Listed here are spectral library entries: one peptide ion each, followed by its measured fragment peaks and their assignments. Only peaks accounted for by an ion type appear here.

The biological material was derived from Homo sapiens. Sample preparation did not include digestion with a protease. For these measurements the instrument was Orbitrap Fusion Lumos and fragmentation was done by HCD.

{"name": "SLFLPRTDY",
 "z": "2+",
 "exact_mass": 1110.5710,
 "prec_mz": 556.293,
 "mz": [120.081, 136.076, 173.128, 182.081, 201.123, 233.165, 254.161, 261.160, 326.157, 330.182, 348.192, 470.236, 554.259, 633.302, 634.284, 651.310, 764.394, 911.462, 930.501],
 "int": [29, 8, 68, 3, 28, 17, 2, 7, 3, 1, 23, 5, 3, 1, 4, 100, 36, 92, 2],
 "assignment": ["immonium F", "immonium Y", "a2", "y1", "b2", "LF-CO internal", "PR internal", "LF internal", "y5^2+", "b3-H2O", "b3", "PRTD internal", "y4", "y5-H2O", "y5-NH3", "y5", "y6", "y7", "b8"]}
Confidence: 99%

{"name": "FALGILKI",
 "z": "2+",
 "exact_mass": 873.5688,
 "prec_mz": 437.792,
 "mz": [120.081, 132.102, 143.118, 171.113, 191.118, 219.113, 242.150, 242.186, 243.170, 260.197, 284.197, 332.196, 355.234, 373.280, 389.218, 397.281, 543.387, 656.470, 727.508],
 "int": [100, 2, 4, 3, 63, 47, 3, 35, 3, 40, 22, 3, 10, 16, 4, 4, 41, 34, 18],
 "assignment": ["immonium F", "y1", "LG-CO internal", "LG internal", "a2", "b2", "ALG internal", "y2-H2O", "y2-NH3", "y2", "LGI internal", "b3", "ALGI internal", "y3", "b4", "LGIL internal", "y5", "y6", "y7"]}
Confidence: 99%

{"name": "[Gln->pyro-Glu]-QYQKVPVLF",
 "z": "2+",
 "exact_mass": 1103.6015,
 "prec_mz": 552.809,
 "mz": [120.081, 136.075, 166.086, 169.133, 197.128, 279.171, 310.212, 403.161, 475.290, 531.256, 612.317, 630.326, 727.378, 798.452, 809.422, 826.445, 911.535, 939.530],
 "int": [75, 25, 82, 20, 14, 49, 14, 25, 22, 11, 23, 100, 24, 16, 11, 81, 17, 23],
 "assignment": ["immonium F", "immonium Y", "y1", "VP-CO internal", "VP internal", "y2", "PVL internal", "b3", "y4", "b4", "b5-H2O", "b5", "b6", "a7", "b7-NH3", "b7", "a8", "b8"]}
Confidence: 99%

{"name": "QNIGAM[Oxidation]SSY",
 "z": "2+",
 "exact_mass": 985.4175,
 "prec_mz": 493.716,
 "mz": [129.066, 136.076, 147.076, 157.061, 175.071, 182.081, 200.139, 217.064, 219.080, 225.098, 226.082, 228.134, 235.075, 242.150, 243.109, 251.103, 269.113, 276.101, 338.135, 338.182, 339.167, 356.146, 356.193, 389.186, 395.204, 396.187, 413.214, 456.257, 466.241, 467.223, 484.252, 613.277, 614.259, 631.288, 700.308, 718.319, 741.348, 787.340, 805.349],
 "int": [8, 64, 12, 7, 10, 100, 3, 9, 3, 9, 14, 5, 8, 4, 17, 8, 31, 15, 4, 9, 12, 4, 16, 6, 6, 26, 5, 4, 21, 28, 42, 16, 14, 16, 18, 6, 4, 8, 4],
 "assignment": ["GA internal", "immonium Y", "SS-CO internal", "SS-H2O internal", "SS internal", "y1", "NI-CO internal", "M[Oxidation]S-H2O internal", "AM[Oxidation] internal", "b2-H2O", "b2-NH3", "NI internal", "M[Oxidation]S internal", "IGA internal", "b2", "y2-H2O", "y2", "GAM[Oxidation] internal", "y3-H2O", "b3-H2O", "b3-NH3", "y3", "b3", "IGAM[Oxidation] internal", "b4-H2O", "b4-NH3", "b4", "a5", "b5-H2O", "b5-NH3", "b5", "b6-H2O", "b6-NH3", "b6", "b7-H2O", "b7", "b8-CH4SO", "b8-H2O", "b8"]}
Confidence: 99%

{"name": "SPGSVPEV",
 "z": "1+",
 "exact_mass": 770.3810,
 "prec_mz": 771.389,
 "mz": [127.087, 155.082, 157.097, 185.092, 187.108, 197.128, 199.108, 227.103, 229.118, 242.113, 247.129, 301.151, 311.135, 326.171, 329.145, 341.182, 344.181, 400.219, 410.203, 428.214, 443.250, 507.256, 636.298, 654.309, 684.357, 753.378],
 "int": [1, 5, 6, 7, 1, 1, 10, 42, 9, 19, 6, 4, 54, 6, 32, 5, 100, 41, 78, 41, 8, 2, 1, 3, 2, 2],
 "assignment": ["PG-CO internal", "PG internal", "a2", "b2", "SV internal", "VP internal", "PE-CO internal", "PE internal", "y2-H2O", "b3", "y2", "a4", "b4-H2O", "y3-H2O", "b4", "PGSV internal", "y3", "a5", "b5-H2O", "b5", "y4", "b6-H2O", "b7-H2O", "b7", "y7", "precursor-H2O"]}
Confidence: 99%